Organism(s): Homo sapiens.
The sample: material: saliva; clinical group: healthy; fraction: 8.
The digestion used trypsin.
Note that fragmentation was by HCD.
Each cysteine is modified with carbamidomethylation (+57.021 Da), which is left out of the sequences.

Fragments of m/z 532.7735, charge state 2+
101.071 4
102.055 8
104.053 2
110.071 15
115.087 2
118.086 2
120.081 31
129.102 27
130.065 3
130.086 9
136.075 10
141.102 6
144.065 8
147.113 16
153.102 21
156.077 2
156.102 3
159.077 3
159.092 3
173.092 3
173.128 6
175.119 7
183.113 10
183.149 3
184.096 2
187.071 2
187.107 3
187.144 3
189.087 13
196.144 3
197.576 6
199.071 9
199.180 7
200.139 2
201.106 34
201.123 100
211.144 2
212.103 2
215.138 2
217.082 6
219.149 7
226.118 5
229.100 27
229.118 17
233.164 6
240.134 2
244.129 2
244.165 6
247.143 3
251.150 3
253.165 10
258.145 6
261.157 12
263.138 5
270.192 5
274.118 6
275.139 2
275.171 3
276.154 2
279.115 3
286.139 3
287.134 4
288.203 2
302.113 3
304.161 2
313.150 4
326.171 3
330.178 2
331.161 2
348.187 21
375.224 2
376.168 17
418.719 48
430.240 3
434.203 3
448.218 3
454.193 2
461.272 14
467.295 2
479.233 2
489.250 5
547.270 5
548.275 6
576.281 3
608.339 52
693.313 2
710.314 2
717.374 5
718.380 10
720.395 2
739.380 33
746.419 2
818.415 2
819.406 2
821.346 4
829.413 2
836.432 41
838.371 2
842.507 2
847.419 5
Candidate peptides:
  DLPMFLSNK (prob. 99%)
Monoisotopic mass: 1063.5372 Da
Mass error: -4.5 ppm
Matched intensity: 62%
Organism: Homo sapiens
Neutral mass: 1063.532 Da
Order not shown by the fragments: D1-L2
Identified fragments: 147.113 = y1 +K; 261.157 = y2 +N; 348.187 = y3 +S; 461.272 = y4 +L; 608.339 = y5 +F; 739.380 = y6 +M; 836.432 = y7 +P; 418.719 = y7(2+); 229.118 = b2 +DL; 326.171 = b3 +P; 129.102 = y1-H2O; 130.086 = y1-NH3; 244.129 = y2-NH3; 330.178 = y3-H2O; 331.161 = y3-NH3; 818.415 = y7-H2O; 819.406 = y7-NH3; 201.123 = a2; 183.149 = int. LP-CO; 201.106 = int. PM-CO; 211.144 = int. LP; 229.100 = int. PM; 279.115 = int. MF; 376.168 = int. PMF; 479.233 = int. MFLS; 489.250 = int. LPMF; 576.281 = int. PMFLS; 104.053 = M immonium; 120.081 = F immonium